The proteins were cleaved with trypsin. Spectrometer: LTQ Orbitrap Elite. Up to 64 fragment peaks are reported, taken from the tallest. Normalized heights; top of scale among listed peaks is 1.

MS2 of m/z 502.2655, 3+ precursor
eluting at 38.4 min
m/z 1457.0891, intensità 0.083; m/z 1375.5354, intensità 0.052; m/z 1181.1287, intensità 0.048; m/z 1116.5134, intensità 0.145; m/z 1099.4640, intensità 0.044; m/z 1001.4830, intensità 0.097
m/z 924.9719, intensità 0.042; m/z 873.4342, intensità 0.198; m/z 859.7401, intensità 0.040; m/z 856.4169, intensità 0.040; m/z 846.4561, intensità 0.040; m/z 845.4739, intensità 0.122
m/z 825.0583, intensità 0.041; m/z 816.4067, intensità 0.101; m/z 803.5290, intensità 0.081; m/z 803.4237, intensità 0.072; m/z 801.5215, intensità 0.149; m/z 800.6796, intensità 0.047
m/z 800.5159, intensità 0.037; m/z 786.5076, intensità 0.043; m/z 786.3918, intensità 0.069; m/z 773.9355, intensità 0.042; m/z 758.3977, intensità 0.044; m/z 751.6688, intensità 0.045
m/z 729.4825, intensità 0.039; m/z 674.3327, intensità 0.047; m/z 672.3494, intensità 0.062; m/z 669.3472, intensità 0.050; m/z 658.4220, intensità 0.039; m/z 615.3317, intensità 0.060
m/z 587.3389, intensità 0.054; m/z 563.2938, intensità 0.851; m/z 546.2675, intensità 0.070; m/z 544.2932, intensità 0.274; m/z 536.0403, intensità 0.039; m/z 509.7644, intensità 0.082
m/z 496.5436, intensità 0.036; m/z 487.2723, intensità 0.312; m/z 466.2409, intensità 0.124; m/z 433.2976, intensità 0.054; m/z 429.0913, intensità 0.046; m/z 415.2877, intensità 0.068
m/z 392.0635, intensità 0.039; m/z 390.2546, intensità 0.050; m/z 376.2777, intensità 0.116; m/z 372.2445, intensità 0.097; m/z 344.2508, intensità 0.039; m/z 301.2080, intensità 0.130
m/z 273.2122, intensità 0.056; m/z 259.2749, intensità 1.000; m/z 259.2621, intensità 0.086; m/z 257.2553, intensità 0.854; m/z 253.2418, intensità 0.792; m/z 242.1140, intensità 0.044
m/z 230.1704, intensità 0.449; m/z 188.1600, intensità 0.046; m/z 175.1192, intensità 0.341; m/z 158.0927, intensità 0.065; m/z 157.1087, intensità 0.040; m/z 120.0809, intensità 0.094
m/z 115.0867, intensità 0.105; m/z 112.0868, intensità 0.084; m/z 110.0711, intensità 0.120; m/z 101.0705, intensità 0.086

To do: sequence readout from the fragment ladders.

Precursor (3+) at m/z 502.2655: neutral mass 1503.775 Da.

y series, C-terminal residue first, counted from water plus a proton (19.018):
y1 175.1192: +156.1014 = R
y ion 466.2409: +291.1217 = maybe Q + Y; order not shown
y ion 563.2938: +97.0529 = P
Delta (MH+ - last y): 941.49 = a stretch that the mass alone does not identify

The b ladder begins at 1.007 (a proton) and is read from the N-terminus:
b1 301.2080: +300.2007 = A with the terminal +229.16
b2 372.2445: +71.0365 = A
b3 487.2723: +115.0278 = maybe D
b4 544.2932: +57.0209 = G
b5 615.3317: +71.0385 = A
b6 672.3494: +57.0177 = G
b7 786.3918: +114.0424 = N

Between the cleavages of b 786.3918 and y 563.2938, by the precursor mass: 156.10 = R

Putting the steps together: (tmt)-AA[115.0278]GAGNRP[291.1217]R. This is not a full sequence.

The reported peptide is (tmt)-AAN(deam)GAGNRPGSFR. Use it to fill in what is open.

115.0278 = N(deam) (calculated 115.027)
291.1217 = GSF (calculated 291.122)
The whole peptide comes to 1503.775 Da, against 1503.775 measured.

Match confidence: secure, 99%
Marked peaks:
m/z 112.0868: immonium R-NH3
m/z 120.0809: immonium F
m/z 157.1087: y1-H2O+
m/z 158.0927: y1-NH3+
m/z 175.1192: y1+
m/z 230.1704: cleaved tag
m/z 242.1140: int(PGS)
m/z 273.2122: a1+
m/z 301.2080: b1+
m/z 344.2508: a2+
m/z 372.2445: b2+
m/z 466.2409: y4+
m/z 487.2723: b3+
m/z 509.7644: y10++
m/z 544.2932: b4+
m/z 546.2675: y5-NH3+
m/z 563.2938: y5+
m/z 587.3389: a5+
m/z 615.3317: b5+
m/z 672.3494: b6+
m/z 758.3977: a7+
m/z 786.3918: b7+
m/z 816.4067: y7-NH3+
m/z 873.4342: y8-NH3+
m/z 1001.4830: y10-NH3+
m/z 1116.5134: y11-NH3+